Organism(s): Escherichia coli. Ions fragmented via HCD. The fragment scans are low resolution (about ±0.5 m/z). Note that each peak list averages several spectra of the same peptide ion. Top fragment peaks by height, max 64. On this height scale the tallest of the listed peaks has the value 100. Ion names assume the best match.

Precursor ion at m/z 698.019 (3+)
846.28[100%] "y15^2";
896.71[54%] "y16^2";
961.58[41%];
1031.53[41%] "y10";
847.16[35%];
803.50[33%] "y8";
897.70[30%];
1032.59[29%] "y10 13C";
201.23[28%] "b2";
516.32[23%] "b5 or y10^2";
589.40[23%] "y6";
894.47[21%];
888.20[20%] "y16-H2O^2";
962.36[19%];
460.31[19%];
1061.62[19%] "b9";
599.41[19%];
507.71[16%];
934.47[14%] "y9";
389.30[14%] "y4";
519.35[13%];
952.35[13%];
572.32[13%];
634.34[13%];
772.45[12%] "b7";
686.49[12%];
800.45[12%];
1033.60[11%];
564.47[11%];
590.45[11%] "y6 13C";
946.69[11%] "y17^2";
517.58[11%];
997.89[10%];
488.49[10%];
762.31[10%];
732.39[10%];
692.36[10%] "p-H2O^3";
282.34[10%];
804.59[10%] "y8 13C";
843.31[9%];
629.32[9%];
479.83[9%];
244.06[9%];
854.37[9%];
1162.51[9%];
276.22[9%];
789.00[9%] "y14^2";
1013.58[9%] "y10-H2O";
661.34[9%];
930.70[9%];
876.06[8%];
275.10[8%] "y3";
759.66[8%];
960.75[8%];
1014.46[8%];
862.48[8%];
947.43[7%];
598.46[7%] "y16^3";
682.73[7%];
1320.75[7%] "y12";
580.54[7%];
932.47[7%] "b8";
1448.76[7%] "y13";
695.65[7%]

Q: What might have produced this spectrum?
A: VTVTDKQC(+57.02)EPMTITVNAGK [99%]